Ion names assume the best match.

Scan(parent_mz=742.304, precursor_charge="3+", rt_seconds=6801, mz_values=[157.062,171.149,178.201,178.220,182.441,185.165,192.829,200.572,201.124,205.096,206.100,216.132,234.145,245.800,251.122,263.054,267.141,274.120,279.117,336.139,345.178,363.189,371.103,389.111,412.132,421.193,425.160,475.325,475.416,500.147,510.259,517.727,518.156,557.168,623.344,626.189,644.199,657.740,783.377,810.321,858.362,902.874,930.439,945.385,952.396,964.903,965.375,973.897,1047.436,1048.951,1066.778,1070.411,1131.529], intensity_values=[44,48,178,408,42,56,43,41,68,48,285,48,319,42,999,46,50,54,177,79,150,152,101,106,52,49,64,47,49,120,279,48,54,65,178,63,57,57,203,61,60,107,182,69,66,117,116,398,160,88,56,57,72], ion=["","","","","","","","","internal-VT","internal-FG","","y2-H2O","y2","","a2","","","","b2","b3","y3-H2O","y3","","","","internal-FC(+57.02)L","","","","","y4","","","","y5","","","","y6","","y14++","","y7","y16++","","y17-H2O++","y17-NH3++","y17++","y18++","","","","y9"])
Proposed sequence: MFGSSVTDC(+57.02)SSNFC(+57.02)LFESK and a sodium ion in place of a proton (+21.982 Da), position not fixed by the fragments
Probability correct: 0.90

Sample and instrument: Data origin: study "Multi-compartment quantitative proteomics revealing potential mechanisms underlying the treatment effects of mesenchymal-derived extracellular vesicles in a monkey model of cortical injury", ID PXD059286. Sample source (organism): Macaca mulatta. Sample conditions: material: depleted plasma; health: cortical injury of primary motor cortex; time: 14 days after injury (before second infusion). Proteins were digested with trypsin. Instrument and fragmentation method: Orbitrap Fusion Lumos, HCD.